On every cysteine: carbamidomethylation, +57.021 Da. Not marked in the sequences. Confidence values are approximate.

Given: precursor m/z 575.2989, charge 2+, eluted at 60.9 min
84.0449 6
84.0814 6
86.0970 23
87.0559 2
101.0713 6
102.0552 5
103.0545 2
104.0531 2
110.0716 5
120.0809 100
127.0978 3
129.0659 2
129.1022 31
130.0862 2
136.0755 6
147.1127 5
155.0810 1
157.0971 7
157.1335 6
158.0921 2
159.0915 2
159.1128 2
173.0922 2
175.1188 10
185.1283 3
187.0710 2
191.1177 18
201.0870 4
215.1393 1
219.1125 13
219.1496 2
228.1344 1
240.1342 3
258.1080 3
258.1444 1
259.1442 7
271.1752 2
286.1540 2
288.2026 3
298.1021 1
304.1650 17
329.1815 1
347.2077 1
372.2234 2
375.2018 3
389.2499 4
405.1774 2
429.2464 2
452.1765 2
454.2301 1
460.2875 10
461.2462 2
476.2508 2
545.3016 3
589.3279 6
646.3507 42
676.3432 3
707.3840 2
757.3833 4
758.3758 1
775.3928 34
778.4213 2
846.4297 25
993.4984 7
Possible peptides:
1. GVFAEGEATLR, 99%
Molecular formula: C50H80N14O17 | Bonds covered: 9 of 10
Interpreted peaks:
84.0449 6 imm E-H2O
84.0814 6 ?
86.0970 23 imm L/I
87.0559 2 ?
101.0713 6 ?
102.0552 5 imm E
103.0545 2 ?
104.0531 2 ?
110.0716 5 ?
120.0809 100 imm F
127.0978 3 ?
129.0659 2 ?
129.1022 31 a(2)
130.0862 2 ?
136.0755 6 ?
147.1127 5 ?
155.0810 1 int. AT-H2O
157.0971 7 b(2)
157.1335 6 ?
158.0921 2 y(1)-NH3
159.0915 2 ?
159.1128 2 ?
173.0922 2 int. AT
175.1188 10 y(1)
185.1283 3 ?
187.0710 2 int. EG
191.1177 18 int. FA-CO
201.0870 4 int. AE
215.1393 1 int. TL
219.1125 13 int. FA
219.1496 2 ?
228.1344 1 ?
240.1342 3 ?
258.1080 3 int. AEG
258.1444 1 ?
259.1442 7 ?
271.1752 2 y(2)-NH3
286.1540 2 b(3)-H2O
288.2026 3 y(2)
298.1021 1 ?
304.1650 17 b(3)
329.1815 1 ?
347.2077 1 a(4)
372.2234 2 y(3)-NH3
375.2018 3 b(4)
389.2499 4 y(3)
405.1774 2 int. FAEG
429.2464 2 ?
452.1765 2 ?
454.2301 1 ?
460.2875 10 y(4)
461.2462 2 ?
476.2508 2 ?
545.3016 3 ?
589.3279 6 y(5)
646.3507 42 y(6)
676.3432 3 ?
707.3840 2 ?
757.3833 4 y(7)-H2O
758.3758 1 ?
775.3928 34 y(7)
778.4213 2 ?
846.4297 25 y(8)
993.4984 7 y(9)

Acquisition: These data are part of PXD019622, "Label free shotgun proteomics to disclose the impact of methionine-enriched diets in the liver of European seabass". The sample originates from Dicentrarchus labrax. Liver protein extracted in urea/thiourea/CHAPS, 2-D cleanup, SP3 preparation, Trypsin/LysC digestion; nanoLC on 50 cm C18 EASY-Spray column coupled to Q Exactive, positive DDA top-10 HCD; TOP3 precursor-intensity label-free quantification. Conditions of this sample: material: liver; time: 85 days of feeding. The proteins had been digested by trypsin. The spectra were recorded on Q Exactive.